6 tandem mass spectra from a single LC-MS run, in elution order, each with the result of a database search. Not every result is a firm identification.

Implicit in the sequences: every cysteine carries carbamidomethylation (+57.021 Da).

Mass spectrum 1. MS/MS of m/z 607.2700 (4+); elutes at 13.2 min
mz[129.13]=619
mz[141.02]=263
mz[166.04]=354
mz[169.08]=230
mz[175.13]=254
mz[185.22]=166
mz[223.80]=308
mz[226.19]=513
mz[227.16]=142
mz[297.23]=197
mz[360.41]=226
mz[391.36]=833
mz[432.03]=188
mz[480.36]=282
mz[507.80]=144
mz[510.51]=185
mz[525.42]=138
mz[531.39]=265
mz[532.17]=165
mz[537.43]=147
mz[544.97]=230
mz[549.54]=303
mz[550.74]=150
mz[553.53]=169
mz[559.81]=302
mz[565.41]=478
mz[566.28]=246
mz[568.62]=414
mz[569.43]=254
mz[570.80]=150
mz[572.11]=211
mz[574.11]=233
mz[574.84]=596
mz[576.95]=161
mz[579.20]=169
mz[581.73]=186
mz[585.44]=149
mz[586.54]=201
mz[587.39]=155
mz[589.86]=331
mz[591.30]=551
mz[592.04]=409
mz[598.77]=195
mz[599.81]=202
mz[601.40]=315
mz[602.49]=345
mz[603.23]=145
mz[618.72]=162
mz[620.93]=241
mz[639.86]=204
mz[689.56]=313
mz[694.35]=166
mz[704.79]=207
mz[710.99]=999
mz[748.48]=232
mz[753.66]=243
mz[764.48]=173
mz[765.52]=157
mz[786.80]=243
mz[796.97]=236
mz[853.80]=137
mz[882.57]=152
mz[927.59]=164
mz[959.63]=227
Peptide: APKPDGPGGGPGGSHM(+15.99)GGN(+0.98)YGDDRR (0.95)
Mods: oxidation on M16 and deamidation on N19; Matched intensity: 31%; Protein match: RNA-binding protein FUS (FUS, P35637)
Identified fragments:
141.02	a2
166.04	y2++
169.08	b2
175.13	y1
223.80	y3++
297.23	b3
391.36	y6++
480.36	y13+++
549.54	b19+++
710.99	y22+++ or y13-H2O++
748.48	y14++
753.66	y23+++
796.97	y15++
853.80	y17++
882.57	y18++
959.63	y20++

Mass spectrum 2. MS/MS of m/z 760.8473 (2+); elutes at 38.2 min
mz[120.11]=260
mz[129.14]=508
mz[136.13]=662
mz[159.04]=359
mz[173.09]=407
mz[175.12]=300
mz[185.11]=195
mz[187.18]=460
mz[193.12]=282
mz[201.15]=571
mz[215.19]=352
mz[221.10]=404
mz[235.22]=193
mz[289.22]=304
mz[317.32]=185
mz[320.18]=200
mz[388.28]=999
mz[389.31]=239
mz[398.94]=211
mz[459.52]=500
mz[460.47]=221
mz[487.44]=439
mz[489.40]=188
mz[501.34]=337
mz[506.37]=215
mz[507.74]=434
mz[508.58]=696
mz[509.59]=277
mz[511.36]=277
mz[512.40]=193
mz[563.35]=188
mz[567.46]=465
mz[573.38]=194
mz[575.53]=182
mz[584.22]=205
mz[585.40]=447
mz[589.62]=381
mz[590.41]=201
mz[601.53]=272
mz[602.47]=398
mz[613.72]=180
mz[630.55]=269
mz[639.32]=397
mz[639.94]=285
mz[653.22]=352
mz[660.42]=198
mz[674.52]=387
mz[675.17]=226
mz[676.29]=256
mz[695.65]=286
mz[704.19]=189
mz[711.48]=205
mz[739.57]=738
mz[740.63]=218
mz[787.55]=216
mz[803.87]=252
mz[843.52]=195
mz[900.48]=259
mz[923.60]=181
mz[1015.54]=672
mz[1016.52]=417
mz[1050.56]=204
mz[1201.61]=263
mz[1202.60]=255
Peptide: GYVWN(+0.98)GGSNPQANR (0.95)
Mods: deamidation on N5; Matched intensity: 32%; Protein match: Serine/threonine-protein kinase RIO1 (RIOK1, Q9BRS2)
Identified fragments:
136.13	immonium Y
159.04	immonium W
175.12	y1
193.12	a2
221.10	b2
289.22	y2
320.18	b3
506.37	b4
508.58	y10++
567.46	y5-H2O
585.40	y5
601.53	y11++
660.42	b6-H2O
843.52	y8
900.48	y9
1015.54	y10
1016.52	y10 M+1
1201.61	y11

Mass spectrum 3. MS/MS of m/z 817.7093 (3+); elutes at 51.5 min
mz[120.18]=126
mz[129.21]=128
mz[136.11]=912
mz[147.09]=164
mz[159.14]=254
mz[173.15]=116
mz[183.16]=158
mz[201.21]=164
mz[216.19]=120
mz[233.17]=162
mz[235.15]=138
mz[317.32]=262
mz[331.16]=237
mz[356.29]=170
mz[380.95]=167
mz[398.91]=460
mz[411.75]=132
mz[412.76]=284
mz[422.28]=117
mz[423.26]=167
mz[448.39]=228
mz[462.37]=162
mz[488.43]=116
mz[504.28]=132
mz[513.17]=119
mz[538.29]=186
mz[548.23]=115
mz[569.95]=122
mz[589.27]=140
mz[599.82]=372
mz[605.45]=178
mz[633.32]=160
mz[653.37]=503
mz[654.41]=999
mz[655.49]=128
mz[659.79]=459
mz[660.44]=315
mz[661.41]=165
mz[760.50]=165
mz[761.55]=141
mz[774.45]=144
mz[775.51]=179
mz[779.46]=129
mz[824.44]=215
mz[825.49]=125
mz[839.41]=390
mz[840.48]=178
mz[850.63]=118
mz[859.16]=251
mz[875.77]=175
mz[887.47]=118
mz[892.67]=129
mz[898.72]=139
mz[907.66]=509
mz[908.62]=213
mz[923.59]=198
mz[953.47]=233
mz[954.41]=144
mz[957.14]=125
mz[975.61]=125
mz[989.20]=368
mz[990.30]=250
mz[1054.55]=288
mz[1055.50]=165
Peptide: no peptide assigned

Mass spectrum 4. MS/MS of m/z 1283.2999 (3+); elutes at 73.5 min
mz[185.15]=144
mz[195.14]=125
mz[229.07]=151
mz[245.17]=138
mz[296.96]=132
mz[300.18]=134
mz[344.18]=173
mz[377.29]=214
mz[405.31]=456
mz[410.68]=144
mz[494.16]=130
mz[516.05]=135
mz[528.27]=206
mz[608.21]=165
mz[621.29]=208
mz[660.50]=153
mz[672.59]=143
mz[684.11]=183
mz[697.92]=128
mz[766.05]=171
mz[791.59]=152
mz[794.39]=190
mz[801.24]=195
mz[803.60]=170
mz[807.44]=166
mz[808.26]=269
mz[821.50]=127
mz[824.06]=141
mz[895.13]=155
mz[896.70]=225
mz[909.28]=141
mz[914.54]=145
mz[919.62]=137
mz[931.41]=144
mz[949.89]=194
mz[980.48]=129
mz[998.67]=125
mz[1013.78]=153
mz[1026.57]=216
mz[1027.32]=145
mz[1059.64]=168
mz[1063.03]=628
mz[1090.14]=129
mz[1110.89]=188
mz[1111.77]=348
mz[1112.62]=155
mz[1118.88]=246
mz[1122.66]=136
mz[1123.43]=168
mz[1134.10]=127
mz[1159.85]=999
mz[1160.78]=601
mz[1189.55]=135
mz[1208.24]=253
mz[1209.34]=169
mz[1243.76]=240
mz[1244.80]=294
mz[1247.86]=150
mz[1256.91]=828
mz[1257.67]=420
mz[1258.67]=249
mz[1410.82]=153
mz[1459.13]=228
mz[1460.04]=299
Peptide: ALDEVTSSQPPPLPPPPPPAQ(+0.98)ETQEPSPILDSEETR (0.35); alternatively ALDEVTSSQPPPLPPPPPPAQETQ(+0.98)EPSPILDSEETR (0.30); alternatively ALDEVTSSQPPPLPPPPPPAQETQEPSPILDSEETR with an M+1 precursor (0.20)
Protein match: Drebrin (DBN1, Q16643)
Identified fragments, taking the likeliest candidate:
185.15	b2
300.18	b3
405.31	y3
528.27	b5
621.29	y5
803.60	b8
914.54	b9-NH3
931.41	b9
1059.64	y9 or b21++
1063.03	y19++
1111.77	y20++
1159.85	y21++
1243.76	y11
1256.91	y23++
1410.82	y26++
1459.13	y27++

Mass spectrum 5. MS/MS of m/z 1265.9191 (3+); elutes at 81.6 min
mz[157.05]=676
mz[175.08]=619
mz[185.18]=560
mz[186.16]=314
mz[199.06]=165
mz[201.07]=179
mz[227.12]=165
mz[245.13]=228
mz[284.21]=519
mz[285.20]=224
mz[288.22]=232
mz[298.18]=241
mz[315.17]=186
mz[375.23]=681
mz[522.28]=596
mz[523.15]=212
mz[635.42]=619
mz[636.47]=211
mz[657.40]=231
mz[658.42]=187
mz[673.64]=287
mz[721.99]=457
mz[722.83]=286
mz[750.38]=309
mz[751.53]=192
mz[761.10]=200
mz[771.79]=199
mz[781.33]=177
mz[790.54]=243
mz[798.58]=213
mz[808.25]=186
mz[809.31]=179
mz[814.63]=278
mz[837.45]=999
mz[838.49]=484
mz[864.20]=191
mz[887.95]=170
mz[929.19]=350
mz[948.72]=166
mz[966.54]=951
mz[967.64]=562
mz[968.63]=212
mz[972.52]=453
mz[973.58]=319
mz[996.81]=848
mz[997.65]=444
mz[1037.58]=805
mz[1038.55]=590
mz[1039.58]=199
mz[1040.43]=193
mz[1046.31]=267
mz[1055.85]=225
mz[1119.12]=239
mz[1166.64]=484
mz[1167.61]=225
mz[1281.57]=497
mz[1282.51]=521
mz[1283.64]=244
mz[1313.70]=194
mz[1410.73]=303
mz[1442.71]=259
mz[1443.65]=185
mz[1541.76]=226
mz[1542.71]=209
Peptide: NDDGKKALVLDCHYPEDEVGQEDEAESDIFSIR with an M+2 precursor (0.80); alternatively N(+0.98)DDGKKALVLDCHYPEDEVGQEDEAESDIFSIR with an M+1 precursor (0.10)
Either deamidation, or the instrument picked a heavier isotope.
Protein match: Complement component 1 Q subcomponent-binding protein, mitochondrial (C1QBP, Q07021)
Identified fragments, taking the likeliest candidate:
157.05	y1-H2O
175.08	y1
288.22	y2
375.23	y3
522.28	y4
523.15	y4 M+1
635.42	y5
636.47	y5 M+1
750.38	y6
751.53	y6 M+1
798.58	y14++
837.45	y7
838.49	y7 M+1
864.20	b15++
966.54	y8
967.64	y8 M+1
1037.58	y9
1038.55	y9 M+1
1046.31	y27+++
1166.64	y10
1167.61	y10 M+1
1281.57	y11
1410.73	y12

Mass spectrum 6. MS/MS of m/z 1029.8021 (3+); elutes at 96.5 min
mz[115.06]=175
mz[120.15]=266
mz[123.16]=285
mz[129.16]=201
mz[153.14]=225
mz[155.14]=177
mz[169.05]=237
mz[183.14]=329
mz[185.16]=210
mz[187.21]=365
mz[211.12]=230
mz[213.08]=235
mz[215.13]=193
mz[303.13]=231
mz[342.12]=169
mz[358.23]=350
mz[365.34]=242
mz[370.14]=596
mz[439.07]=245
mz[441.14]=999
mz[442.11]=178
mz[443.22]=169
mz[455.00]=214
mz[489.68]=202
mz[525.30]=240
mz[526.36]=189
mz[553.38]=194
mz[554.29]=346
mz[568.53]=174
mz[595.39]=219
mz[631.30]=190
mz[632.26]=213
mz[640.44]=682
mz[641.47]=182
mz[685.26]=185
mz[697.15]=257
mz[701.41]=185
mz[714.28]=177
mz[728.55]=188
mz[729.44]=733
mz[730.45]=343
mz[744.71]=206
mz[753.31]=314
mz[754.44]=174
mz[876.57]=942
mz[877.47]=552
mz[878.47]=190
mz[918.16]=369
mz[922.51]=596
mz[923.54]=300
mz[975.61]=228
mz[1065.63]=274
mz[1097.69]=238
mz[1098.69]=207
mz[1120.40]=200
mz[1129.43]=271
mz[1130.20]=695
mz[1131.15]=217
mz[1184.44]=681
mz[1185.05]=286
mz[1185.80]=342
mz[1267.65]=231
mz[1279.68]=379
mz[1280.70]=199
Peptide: not identified

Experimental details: Species of origin: Homo sapiens. HEK293T cells transfected with GFP-RMET, compound-treated 40 h; GFP-Trap immunoprecipitation; nano-LC (UltiMate 3000 RSLCnano) on Orbitrap Fusion, 120,000-resolution MS1, ion trap MS/MS. Sample conditions: strain: HEK293T; material: cells; extract: GFP-Trap immunoprecipitation. Cleavage enzyme: trypsin. Fragmentation: HCD; instrument: Orbitrap Fusion. Fragment masses are of low resolution, good to about 0.5 m/z.